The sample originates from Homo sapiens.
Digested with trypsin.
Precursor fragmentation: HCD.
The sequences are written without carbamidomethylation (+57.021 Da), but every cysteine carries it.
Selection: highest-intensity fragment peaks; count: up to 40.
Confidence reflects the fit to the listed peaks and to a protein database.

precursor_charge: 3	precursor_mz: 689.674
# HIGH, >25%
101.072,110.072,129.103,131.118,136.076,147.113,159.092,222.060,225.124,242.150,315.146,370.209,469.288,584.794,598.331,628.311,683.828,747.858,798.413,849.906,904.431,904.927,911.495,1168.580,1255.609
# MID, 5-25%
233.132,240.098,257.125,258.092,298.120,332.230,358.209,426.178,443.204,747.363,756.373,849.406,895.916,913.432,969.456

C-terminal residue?
It is lysine (K).

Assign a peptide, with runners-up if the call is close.
IQQWQQSPCIAEEHGKK (prob. 0.99)

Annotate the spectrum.
242.150 (b2); 1168.580 (y10); 584.794 (y10++); 798.413 (y7); 904.927 (y15-NH3++); 129.103 (y1-H2O); 101.072 (immonium Q); 315.146 (internal QW); 1255.609 (y11); 370.209 (b3); 628.311 (y11++); 110.072 (immonium H); 911.495 (y8); 849.906 (y14++ isotope); 469.288 (y4); 225.124 (b2-NH3); 159.092 (immonium W); 904.431 (y15-H2O++); 747.858 (y13-NH3++); 598.331 (y5); 147.113 (y1); 683.828 (y12-NH3++); 443.204 (internal QQW); 332.230 (y3); 849.406 (y14++); 747.363 (y13-H2O++); 257.125 (internal QQ); 913.432 (y15++); 258.092 (internal PC); 756.373 (y13++)